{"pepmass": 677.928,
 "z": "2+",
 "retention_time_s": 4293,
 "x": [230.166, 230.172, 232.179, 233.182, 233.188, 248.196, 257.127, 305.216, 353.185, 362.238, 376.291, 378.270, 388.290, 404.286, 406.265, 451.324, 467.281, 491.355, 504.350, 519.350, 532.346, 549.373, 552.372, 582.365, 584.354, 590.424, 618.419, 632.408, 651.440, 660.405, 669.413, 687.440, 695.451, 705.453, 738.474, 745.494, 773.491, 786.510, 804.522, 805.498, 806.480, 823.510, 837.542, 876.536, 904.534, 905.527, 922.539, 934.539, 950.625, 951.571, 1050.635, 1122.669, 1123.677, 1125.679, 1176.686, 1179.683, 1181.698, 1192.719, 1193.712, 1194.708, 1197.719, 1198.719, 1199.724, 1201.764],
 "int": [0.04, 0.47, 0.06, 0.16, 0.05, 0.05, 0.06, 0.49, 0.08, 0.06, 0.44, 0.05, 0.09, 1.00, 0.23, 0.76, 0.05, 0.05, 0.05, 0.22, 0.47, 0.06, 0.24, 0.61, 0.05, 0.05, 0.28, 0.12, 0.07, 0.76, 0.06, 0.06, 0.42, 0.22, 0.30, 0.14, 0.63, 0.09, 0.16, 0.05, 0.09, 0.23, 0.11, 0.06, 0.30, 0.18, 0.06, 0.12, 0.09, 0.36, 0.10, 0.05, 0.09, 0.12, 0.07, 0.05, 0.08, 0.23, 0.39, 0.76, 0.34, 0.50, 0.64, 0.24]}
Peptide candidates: {"[+304.2071]-VQAGIMK[+304.2071]": "uncertain", "[+304.2071]-VAGQIMK[+304.2071]": "outside chance"}
Peaks accounted for (top candidate): {"internal QAG": 257.127, "tag ion": 305.216, "a1": 376.291, "b1": 404.286, "y1": 451.324, "a2": 504.350, "b2": 532.346, "y2": 582.365, "a4": 632.408, "b4": 660.405, "prec-NH3++": 669.413, "y3": 695.451, "a5": 745.494, "b5": 773.491, "y5-NH3": 806.480, "y5": 823.510, "a6": 876.536, "b6": 904.534, "y6-NH3": 934.539, "y6": 951.571}

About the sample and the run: Origin (species): Mus musculus. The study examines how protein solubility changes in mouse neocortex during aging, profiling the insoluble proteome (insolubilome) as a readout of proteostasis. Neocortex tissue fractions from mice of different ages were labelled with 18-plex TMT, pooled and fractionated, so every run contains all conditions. Recorded for this sample: run type: fraction series; material: neocortex; fraction: basic pH fraction 20. Proteins were subjected to digestion with trypsin. Setup: Orbitrap Exploris 480, HCD.